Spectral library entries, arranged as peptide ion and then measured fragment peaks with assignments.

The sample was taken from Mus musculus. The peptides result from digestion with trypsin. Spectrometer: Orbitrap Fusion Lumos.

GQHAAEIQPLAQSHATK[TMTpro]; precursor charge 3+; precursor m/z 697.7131
(110.071, 100) immonium H
(1256.726, 87) y9
(623.402, 84) y3
(323.145, 77) b3
(552.366, 70) y2
(394.182, 49) b4
(451.318, 49) y1
(305.134, 49) b3-H2O
(209.102, 43) HA internal
(760.463, 40) y4
(847.493, 36) y5
(1046.588, 33) y7
(1367.765, 32) y10-NH3
(777.387, 29)
(594.262, 28) b6
(1627.915, 23)
(1234.592, 23)
(835.405, 22) b8
(1769.988, 22)
(625.204, 22)
(465.220, 22) b5
(272.123, 20) AAE internal
(975.548, 19) y6
(666.392, 19)
(288.108, 18)
(1906.041, 18) y15
(181.107, 18) HA-CO internal
(282.180, 18) PLA internal
(666.024, 17)
(749.937, 17)
(1395.313, 16)
(230.169, 16)
(650.327, 15)
(280.140, 15) HAA internal
(627.203, 15)
(638.122, 14)
(707.340, 14) b7
(305.213, 14) whole tag
(522.267, 14)
(175.118, 14)
(211.144, 13) PL internal
(201.086, 12) AE internal
(680.145, 12)
(1236.614, 12)
(410.240, 12) QPLA internal
(409.180, 12) HAAE internal
(321.209, 12)
(366.188, 12) a4
(689.369, 12)
(683.888, 11) y10-H2O^2+
(620.854, 11)
(884.996, 11) y14^2+
(377.155, 10) b4-NH3
(385.206, 10) AAEI internal
(740.934, 10)
(1614.849, 10)
(587.241, 10)
(597.210, 10)
(817.398, 9) b8-H2O
(262.128, 9)
(183.148, 9) PL-CO internal
(680.360, 9)
(510.302, 9)
(665.895, 9)
Probability correct: 0.99

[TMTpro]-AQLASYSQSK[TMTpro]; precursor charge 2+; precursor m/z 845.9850
(504.310, 100) b2
(1530.826, 91)
(688.431, 85) b4
(1533.834, 82)
(617.394, 80) b3
(376.251, 80) b1
(538.351, 74) y2
(1003.537, 74) y6
(753.442, 73) y4
(451.320, 67) y1
(230.169, 57)
(305.214, 53) whole tag
(775.462, 52) b5
(1074.576, 52) y7
(1529.827, 45)
(916.505, 38) y5
(1187.658, 37) y8
(1025.558, 29) b7
(938.525, 29) b6
(666.410, 25) y3
(1315.718, 24) y9
(348.256, 24) a1
(1461.804, 24)
(233.180, 23)
(1517.820, 23)
(589.398, 22) a3
(1386.753, 21)
(1240.647, 17) b9
(910.524, 17)
(757.453, 16) b5-H2O
(920.516, 16) b6-H2O
(272.171, 15)
(1672.952, 15)
(1153.614, 14) b8
(1512.798, 14)
(1459.795, 13)
(1135.601, 13) b8-H2O
(1042.578, 11)
(175.119, 11)
(388.288, 11)
(813.965, 11)
(319.220, 11)
(1515.823, 10)
(1258.662, 10)
(649.385, 10) y3-NH3
(732.417, 10)
(818.465, 10)
(1678.926, 9)
(596.314, 9)
(232.176, 9)
(1223.621, 8) b9-NH3
(652.568, 8)
(985.534, 8) y6-H2O
(518.794, 8)
(1140.122, 8)
(939.701, 8)
(789.950, 8)
(1102.213, 8)
(782.417, 7)
(455.844, 7)
(892.524, 7)
(255.959, 7)
(156.471, 6)
(200.432, 6)
Probability correct: 0.99

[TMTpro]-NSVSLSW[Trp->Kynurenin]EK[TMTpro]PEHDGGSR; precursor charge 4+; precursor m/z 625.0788
(854.372, 100) y8
(692.387, 81) b4
(506.288, 77) b2
(376.193, 58) y4
(674.378, 55) b4-H2O
(605.356, 46) b3
(628.278, 46) y6
(305.214, 36) whole tag
(388.287, 29)
(1692.820, 28) y12
(419.256, 24) b1
(1286.674, 24) y9
(491.220, 20) y5
(1415.717, 19) y10
(805.471, 18) b5
(562.351, 17) EK[TMTpro] internal
(1472.827, 17)
(892.506, 15) b6
(538.351, 15)
(146.060, 14)
(451.318, 12)
(787.460, 11) b5-H2O
(1605.789, 11) y11
(909.529, 11)
(839.456, 11) SW[Trp->Kynurenin]EK[TMTpro] internal
(1892.933, 10) y14
(174.054, 10)
(230.170, 10)
(278.113, 10) SW[Trp->Kynurenin] internal
(488.278, 10) b2-H2O
(757.320, 10) y7
(110.071, 9) immonium H
(577.363, 9) a3
(201.123, 8) SL internal
(736.415, 8)
(1643.917, 7) b9
(478.293, 7) a2
(173.128, 7) SL-CO internal
(175.119, 7) y1
(1094.667, 7)
(587.347, 6) b3-H2O
(666.409, 6)
(1088.614, 6)
(319.193, 6)
(752.424, 5) W[Trp->Kynurenin]EK[TMTpro] internal
(1397.703, 5) y10-H2O
(1805.901, 5) y13
(253.156, 5)
(1769.006, 5)
(2339.188, 5)
(1588.764, 5) y11-NH3
(828.449, 5)
(289.185, 5)
(461.303, 4)
(1228.642, 4)
(239.650, 4)
(777.475, 4) a5
(649.384, 4)
(532.340, 4)
(836.361, 4) y8-H2O
(1241.732, 4)
(504.219, 4)
(1512.853, 4)
(552.633, 4)
Probability correct: 0.90

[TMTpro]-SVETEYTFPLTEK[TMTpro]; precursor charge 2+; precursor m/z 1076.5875
(891.546, 100) y5
(850.447, 44) b5
(451.320, 44) y1
(1114.559, 42) b7
(620.357, 38) b3
(1013.509, 38) b6
(681.409, 37) y3
(230.170, 28)
(392.246, 28) b1
(1096.547, 25) b7-H2O
(175.119, 23)
(1038.611, 22) y6
(1243.609, 20) b8-H2O
(305.214, 18) whole tag
(319.194, 18)
(1261.623, 18) b8
(580.364, 18) y2
(721.403, 15) b4
(1996.046, 14)
(638.327, 14)
(967.482, 14)
(1682.823, 14)
(1302.736, 14) y8
(822.449, 13) a5
(149.196, 13)
(491.316, 12) b2
(1992.028, 12)
(149.220, 11)
(985.509, 11) a6
(171.076, 10)
(1287.577, 10)
(660.307, 10)
(388.289, 10)
(1163.593, 9)
(738.386, 9)
(796.451, 9)
(1735.651, 9)
(1070.530, 9)
(232.176, 9)
(1374.606, 8)
(406.225, 8)
(832.440, 8) b5-H2O
(873.529, 8) y5-H2O
(149.228, 8)
(303.178, 8)
(1481.737, 8)
(216.028, 7)
(354.677, 7)
(361.220, 7)
(215.607, 7)
(136.076, 6) immonium Y
(110.071, 6)
(120.080, 6) immonium F
(166.096, 6)
(121.155, 5)
(118.902, 5)
(120.584, 4)
(120.314, 4)
Probability correct: 0.99